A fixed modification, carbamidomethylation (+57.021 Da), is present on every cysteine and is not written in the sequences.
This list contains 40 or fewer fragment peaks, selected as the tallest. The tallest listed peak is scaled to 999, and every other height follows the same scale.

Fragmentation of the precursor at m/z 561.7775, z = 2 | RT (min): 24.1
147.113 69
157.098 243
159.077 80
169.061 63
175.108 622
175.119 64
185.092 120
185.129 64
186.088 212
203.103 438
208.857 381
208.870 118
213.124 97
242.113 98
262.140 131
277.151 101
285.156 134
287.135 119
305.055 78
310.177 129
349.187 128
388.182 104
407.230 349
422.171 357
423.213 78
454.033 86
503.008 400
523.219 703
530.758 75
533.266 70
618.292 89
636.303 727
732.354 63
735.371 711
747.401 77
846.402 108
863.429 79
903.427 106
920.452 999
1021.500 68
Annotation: 920.452 (y8), 636.303 (y5), 735.371 (y6), 523.219 (y4), 175.108 (a2), 203.103 (b2), 422.171 (y3), 186.088 (GQ internal), 285.156 (GQV internal), 262.140 (y2), 185.092 (b2-H2O), 287.135 (TGQ internal), 846.402 (y7-NH3), 903.427 (y8-NH3), 388.182 (b4), 242.113 (b3-H2O), 618.292 (y5-H2O), 159.077 (TG internal), 863.429 (y7), 423.213 (y7-H2O²⁺), 147.113 (y1), 1021.500 (y9)
Candidates, best first:
- TTGQVLTCDK (0.99)
Matched intensity: 70%; Cleavages seen: 9 of 9; Protein match: Tumor necrosis factor receptor superfamily member 21 (Tnfrsf21, Q9EPU5); Protein positions: 60-69; Organism: Mus musculus; Neutral mass: 1121.540 Da; Residues the ladder does not order: none

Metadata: Biological source: Mus musculus. Experimental condition: material: cerebrospinal fluid. Protein digestion was performed with trypsin. Fragment spectra were generated by HCD and measured on Q Exactive HF.